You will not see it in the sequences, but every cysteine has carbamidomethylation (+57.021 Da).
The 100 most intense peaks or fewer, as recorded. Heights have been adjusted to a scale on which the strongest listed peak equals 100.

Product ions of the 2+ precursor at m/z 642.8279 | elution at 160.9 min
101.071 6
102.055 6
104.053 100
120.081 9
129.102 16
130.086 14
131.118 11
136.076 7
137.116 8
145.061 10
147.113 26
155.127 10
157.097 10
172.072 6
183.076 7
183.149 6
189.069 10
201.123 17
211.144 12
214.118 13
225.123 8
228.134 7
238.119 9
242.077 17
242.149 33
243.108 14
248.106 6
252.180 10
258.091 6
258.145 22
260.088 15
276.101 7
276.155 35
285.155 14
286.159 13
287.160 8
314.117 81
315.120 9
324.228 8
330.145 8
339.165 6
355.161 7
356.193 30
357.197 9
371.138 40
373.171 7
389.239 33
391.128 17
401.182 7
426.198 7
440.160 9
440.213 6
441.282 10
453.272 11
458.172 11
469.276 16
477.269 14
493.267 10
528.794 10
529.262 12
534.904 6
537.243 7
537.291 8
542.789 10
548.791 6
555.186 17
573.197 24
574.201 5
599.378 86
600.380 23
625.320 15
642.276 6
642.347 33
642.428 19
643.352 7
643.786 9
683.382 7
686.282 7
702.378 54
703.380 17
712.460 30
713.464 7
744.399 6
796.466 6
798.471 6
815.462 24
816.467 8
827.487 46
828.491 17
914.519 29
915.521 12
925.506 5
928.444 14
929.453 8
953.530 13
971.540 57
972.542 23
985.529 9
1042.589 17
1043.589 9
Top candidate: [Gln->pyro-Glu]-QAMGSDLPIIEK
ID confidence: 99%
Modified residues: cyclisation to pyroglutamate on the N-terminus
Formula: C56H93N13O19S
Explained intensity: 59%
Backbone bonds with an ion: 9 of 11
Source protein: Phosphatidylinositide phosphatase SAC2 (INPP5F, Q9Y2H2)
Residues: 735-746
Taxon: Homo sapiens
What each peak is: 104.053: imm. M; 599.378: y(5)+; 314.117: b(3)+; 971.540: y(9)+; 827.487: y(7)+; 371.138: b(4)+; 276.155: y(2)+; 389.239: y(3)+; 712.460: y(6)+; 914.519: y(8)+; 147.113: y(1)+; 573.197: b(6)+; 600.380: y(5)+ iso1; 972.542: y(9)+ iso1; 258.145: y(2)-H2O+; 828.491: y(7)+ iso1; 391.128: internal MGSD; 555.186: b(6)-H2O+; 242.077: internal GSD-H2O; 129.102: y(1)-H2O+; 260.088: internal GSD; 477.269: y(9)-H2O++; 130.086: y(1)-NH3+; 953.530: y(9)-H2O+; 211.144: internal LP; 915.521: y(8)+ iso1; 458.172: b(5)+; 453.272: internal PIIE; 145.061: internal GS; 542.789: y(10)-H2O++; 189.069: internal MG; 440.160: b(5)-H2O+; 315.120: b(3)+ iso1; 324.228: internal LPI; 686.282: b(7)+; 373.171: internal GSDL; 713.464: y(6)+ iso1; 276.101: internal MGS; 183.076: b(2)+; 101.071: imm. Q; 102.055: imm. E; 258.091: internal MGS-H2O; 183.149: internal LP-CO; 574.201: b(6)+ iso1

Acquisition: The sample under study is from Homo sapiens. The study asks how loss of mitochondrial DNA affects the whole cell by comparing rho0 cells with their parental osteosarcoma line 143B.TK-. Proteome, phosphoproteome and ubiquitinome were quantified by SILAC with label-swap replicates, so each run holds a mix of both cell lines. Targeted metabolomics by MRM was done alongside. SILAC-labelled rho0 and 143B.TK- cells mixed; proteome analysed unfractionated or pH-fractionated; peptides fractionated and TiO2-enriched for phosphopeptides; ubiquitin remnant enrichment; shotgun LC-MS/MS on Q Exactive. Sample details: material: cells; strain: 143B.TK- and its rho0 derivative (mixed); method: SILAC labelling, Q Exactive; silac mix: rho0 cells versus parental 143B.TK- cells. The protease used was trypsin. The spectra were recorded with HCD fragmentation.